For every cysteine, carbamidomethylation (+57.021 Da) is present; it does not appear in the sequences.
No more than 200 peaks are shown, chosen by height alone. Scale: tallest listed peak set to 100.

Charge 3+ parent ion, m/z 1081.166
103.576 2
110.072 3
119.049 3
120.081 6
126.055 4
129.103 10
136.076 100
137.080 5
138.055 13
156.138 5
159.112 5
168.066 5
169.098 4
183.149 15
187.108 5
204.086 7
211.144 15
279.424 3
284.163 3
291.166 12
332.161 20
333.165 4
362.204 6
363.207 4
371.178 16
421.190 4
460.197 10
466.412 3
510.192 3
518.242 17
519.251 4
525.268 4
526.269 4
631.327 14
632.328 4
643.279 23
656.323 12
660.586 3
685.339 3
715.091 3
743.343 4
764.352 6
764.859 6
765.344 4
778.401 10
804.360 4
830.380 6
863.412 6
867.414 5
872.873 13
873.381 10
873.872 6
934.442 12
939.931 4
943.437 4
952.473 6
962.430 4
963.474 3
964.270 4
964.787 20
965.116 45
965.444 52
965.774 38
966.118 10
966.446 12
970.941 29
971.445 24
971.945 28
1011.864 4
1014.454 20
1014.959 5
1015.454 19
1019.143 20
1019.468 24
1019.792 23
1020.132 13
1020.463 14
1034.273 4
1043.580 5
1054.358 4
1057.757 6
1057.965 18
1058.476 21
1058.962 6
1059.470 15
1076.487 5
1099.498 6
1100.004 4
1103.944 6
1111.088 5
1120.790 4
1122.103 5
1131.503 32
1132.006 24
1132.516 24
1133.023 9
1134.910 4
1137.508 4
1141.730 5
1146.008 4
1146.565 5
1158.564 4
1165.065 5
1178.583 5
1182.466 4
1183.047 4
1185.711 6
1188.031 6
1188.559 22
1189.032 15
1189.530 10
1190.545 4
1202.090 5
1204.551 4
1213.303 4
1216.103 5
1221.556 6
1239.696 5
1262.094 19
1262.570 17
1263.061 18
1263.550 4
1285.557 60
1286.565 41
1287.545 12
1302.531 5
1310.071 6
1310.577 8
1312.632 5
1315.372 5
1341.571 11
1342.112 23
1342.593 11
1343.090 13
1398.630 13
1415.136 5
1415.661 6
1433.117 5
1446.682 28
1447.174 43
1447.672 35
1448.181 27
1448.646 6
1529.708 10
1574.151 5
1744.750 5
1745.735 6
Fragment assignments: 1302.531 is y11, 764.352 is y13++, 1744.750 is y15, 872.873 is y15++, 970.941 is y17++, 1014.454 is y18++, 1057.965 is y19++, 1131.503 is y20++, 1188.031 is y21++, 1341.571 is y23++, 1446.682 is y25++, 187.108 is b2, 867.414 is b7, 962.430 is y17-NH3++, 1099.498 is y20-CH4SO++, 169.098 is b2-H2O, 332.161 is b3-H2O, 159.112 is a2, 284.163 is int(SPV), 371.178 is int(PLC), 421.190 is int(LCF), 518.242 is int(PLCF), 631.327 is int(PLCFI), 778.401 is int(PLCFIF), 120.081 is imm(F), 136.076 is imm(Y), 137.080 is imm(Y) 13C, 333.165 is b3-H2O 13C, 632.328 is int(PLCFI) 13C, 764.859 is y13++ 13C, 873.381 is y15++ 13C, 971.445 is y17++ 13C, 971.945 is y17++ 13C2, 1014.959 is y18++ 13C, 1058.476 is y19++ 13C, 1100.004 is y20-CH4SO++ 13C, 1132.006 is y20++ 13C, 1132.516 is y20++ 13C2, 1133.023 is y20++ 13C3, 1447.174 is y25++ 13C, 1447.672 is y25++ 13C2, 1448.181 is y25++ 13C3
Suggested sequence: VSYPLCFIFSSPVGCKPEQQM[+15.9949]MYAGSKN 0.50 / VSYPLCFIFSSPVGCKPEQQMM[+15.9949]YAGSKN 0.35
The doubt is over which residue is modified.
Neutral mass: 3240.476 Da

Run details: The sample originates from Homo sapiens. Experimental condition: strain: Jurkat; extract: K-GG peptide immunoprecipitation; method: SILAC triple labelling (light/medium/heavy), basic reversed-phase fractionation; fraction: basic reversed-phase fraction 4. Fragmented using HCD.